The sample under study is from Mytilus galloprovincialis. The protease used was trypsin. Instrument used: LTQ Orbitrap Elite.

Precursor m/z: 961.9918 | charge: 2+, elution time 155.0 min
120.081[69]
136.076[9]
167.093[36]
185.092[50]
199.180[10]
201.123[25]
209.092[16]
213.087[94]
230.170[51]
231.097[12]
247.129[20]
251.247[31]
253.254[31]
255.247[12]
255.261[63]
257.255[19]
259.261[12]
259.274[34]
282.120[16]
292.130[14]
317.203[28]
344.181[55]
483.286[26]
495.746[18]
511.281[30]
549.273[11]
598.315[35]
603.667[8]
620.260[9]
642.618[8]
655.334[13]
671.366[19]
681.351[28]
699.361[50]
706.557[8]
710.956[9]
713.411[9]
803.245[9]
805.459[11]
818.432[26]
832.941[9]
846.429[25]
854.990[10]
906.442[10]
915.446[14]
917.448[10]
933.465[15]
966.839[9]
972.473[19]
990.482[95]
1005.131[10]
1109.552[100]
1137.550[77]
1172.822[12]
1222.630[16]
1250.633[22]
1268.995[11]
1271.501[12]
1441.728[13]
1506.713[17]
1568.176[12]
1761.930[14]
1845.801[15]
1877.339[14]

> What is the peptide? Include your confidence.
1. [TMT6plex]-SH[Carbamidomethyl]STFSGFLISEPDI (confidence 90%)

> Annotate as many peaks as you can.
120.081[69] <imm F>
136.076[9] <?>
167.093[36] <?>
185.092[50] <int. PD-CO>
199.180[10] <?>
201.123[25] <int. IS>
209.092[16] <?>
213.087[94] <int. PD>
230.170[51] <whole tag>
231.097[12] <?>
247.129[20] <y2>
251.247[31] <?>
253.254[31] <?>
255.247[12] <?>
255.261[63] <?>
257.255[19] <?>
259.261[12] <?>
259.274[34] <?>
282.120[16] <int. H[Carbamidomethyl]S>
292.130[14] <int. FSG>
317.203[28] <b1>
344.181[55] <y3>
483.286[26] <a2>
495.746[18] <b7 2+>
511.281[30] <b2>
549.273[11] <?>
598.315[35] <b3>
603.667[8] <?>
620.260[9] <?>
642.618[8] <?>
655.334[13] <y6-H2O>
671.366[19] <a4>
681.351[28] <b4-H2O>
699.361[50] <b4>
706.557[8] <?>
710.956[9] <?>
713.411[9] <?>
803.245[9] <?>
805.459[11] <?>
818.432[26] <a5>
832.941[9] <?>
846.429[25] <b5>
854.990[10] <?>
906.442[10] <?>
915.446[14] <b6-H2O>
917.448[10] <?>
933.465[15] <b6>
966.839[9] <?>
972.473[19] <b7-H2O>
990.482[95] <b7>
1005.131[10] <?>
1109.552[100] <a8>
1137.550[77] <b8>
1172.822[12] <?>
1222.630[16] <?>
1250.633[22] <b9>
1268.995[11] <?>
1271.501[12] <?>
1441.728[13] <?>
1506.713[17] <?>
1568.176[12] <?>
1761.930[14] <?>
1845.801[15] <?>
1877.339[14] <?>

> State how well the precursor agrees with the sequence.
Since the calculated m/z is 961.9885, the error works out to +3.4 ppm.

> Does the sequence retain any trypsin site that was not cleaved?
Zero missed sites.

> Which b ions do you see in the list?
b1, b2, b3, b4, b5, b6, b7, b8 and b9.

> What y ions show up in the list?
y2 and y3.